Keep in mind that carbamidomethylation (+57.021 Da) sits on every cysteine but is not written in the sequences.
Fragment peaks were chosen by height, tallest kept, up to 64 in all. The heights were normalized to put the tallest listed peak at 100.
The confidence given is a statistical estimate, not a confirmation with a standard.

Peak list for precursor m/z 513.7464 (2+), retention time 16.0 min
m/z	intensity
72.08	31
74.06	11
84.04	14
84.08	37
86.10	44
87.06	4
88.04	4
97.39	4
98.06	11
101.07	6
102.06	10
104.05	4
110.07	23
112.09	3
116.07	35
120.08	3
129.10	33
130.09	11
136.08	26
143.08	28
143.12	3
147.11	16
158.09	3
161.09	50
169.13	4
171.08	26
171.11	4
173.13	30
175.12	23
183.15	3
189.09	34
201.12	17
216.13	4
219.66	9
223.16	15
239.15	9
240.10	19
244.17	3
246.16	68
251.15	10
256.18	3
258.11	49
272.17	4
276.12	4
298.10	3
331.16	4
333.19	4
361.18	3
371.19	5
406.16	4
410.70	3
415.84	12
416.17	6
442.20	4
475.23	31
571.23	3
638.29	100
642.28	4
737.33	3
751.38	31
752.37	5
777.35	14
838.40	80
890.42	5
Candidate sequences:
* STSLYNDAR - firm, 99%
Molecular formula: C42H67N13O17 | Monoisotopic mass: 1025.4778 Da | Matched intensity: 60% | Cleavages seen: 7 of 8 | Residues whose order the peaks leave open: S1-T2
Ions assigned: imm T at 74.06, imm L/I at 86.10, imm N at 87.06, imm D at 88.04, imm R-NH3 at 112.09, imm Y at 136.08, y(1)-NH3 at 158.09, a(2) at 161.09, b(2)-H2O at 171.08, int SL-CO at 173.13, y(1) at 175.12, b(2) at 189.09, int SL at 201.12, y(2) at 246.16, b(3)-H2O at 258.11, b(3) at 276.12, y(3) at 361.18, b(4)-H2O at 371.19, y(7)-H2O++ at 410.70, y(4) at 475.23, y(5) at 638.29, y(6) at 751.38, y(7) at 838.40

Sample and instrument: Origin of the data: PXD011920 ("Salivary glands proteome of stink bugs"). Recorded for this sample: material: salivary glands (mature females); extract: soluble protein, trypsin digest. Digested with trypsin. Mass spectrometer: Q Exactive Plus.